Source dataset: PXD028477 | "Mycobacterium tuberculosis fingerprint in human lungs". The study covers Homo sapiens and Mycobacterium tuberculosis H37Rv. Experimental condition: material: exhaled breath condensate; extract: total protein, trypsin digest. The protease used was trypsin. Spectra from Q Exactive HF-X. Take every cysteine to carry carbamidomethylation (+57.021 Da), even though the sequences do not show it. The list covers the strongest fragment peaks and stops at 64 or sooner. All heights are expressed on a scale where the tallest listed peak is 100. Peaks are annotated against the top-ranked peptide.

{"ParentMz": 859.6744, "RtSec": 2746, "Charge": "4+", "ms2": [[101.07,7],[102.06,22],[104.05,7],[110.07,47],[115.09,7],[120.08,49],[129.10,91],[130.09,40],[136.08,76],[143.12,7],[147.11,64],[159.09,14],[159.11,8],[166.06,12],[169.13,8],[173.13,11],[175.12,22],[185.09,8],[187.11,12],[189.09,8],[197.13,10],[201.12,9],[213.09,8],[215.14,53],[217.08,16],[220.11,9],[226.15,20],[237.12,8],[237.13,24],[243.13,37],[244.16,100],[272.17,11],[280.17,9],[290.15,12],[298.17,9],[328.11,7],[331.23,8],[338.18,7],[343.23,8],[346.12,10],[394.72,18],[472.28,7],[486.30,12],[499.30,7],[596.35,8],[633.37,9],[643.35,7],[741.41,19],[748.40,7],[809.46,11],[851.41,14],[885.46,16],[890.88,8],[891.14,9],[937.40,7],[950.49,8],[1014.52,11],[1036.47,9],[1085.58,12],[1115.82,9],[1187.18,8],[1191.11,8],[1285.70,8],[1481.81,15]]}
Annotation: none
Best candidate: not identified